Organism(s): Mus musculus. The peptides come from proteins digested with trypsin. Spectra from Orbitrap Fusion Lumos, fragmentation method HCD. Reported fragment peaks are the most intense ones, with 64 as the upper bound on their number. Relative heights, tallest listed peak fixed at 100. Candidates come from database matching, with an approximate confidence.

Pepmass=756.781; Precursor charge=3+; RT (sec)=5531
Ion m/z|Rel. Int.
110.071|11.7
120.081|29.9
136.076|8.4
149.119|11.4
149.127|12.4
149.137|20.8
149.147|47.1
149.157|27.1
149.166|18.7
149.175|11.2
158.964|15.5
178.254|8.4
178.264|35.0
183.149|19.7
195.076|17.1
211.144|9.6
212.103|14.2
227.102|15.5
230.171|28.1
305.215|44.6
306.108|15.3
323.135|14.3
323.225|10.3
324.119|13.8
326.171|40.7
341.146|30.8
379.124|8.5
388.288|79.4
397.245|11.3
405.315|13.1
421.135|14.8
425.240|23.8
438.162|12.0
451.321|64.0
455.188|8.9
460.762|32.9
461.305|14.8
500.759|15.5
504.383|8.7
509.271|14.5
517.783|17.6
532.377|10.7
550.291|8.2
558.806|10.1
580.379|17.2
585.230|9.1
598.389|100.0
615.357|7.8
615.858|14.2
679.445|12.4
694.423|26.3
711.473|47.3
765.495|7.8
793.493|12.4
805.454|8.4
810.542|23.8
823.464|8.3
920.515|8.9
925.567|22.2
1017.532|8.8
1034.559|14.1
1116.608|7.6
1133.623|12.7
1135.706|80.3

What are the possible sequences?
NPENFK(+304.21)VPLDVIFK(+304.21)
Estimated probability: 0.99

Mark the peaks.
120.081 → F immonium
183.149 → int PL-CO
195.076 → b_2-NH3
211.144 → int PL
212.103 → b_2
227.102 → int PE
305.215 → intact tag
323.135 → b_3-H2O
324.119 → b_3-NH3
326.171 → int PLD
341.146 → b_3
425.240 → int VPLD
438.162 → b_4-NH3
451.321 → y_1
455.188 → b_4
504.383 → int K(+304.21)V-CO
509.271 → b_6-NH3^2
517.783 → b_6^2
532.377 → int K(+304.21)V
558.806 → b_7-NH3^2
580.379 → y_2-H2O
585.230 → b_5-NH3
598.389 → y_2
679.445 → int FK(+304.21)V
694.423 → int NFK(+304.21)
711.473 → y_3
793.493 → int NFK(+304.21)V
810.542 → y_4
823.464 → int ENFK(+304.21)
920.515 → int PENFK(+304.21)
925.567 → y_5
1017.532 → b_6-NH3
1034.559 → b_6
1116.608 → b_7-NH3
1133.623 → b_7
1135.706 → y_7

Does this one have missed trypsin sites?
1 in total, after K6.

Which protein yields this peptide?
Lysosome-associated membrane glycoprotein 2 (Lamp2, P17047), residues 135 to 148.

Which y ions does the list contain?
y1, y2, y3, y4, y5 and y7.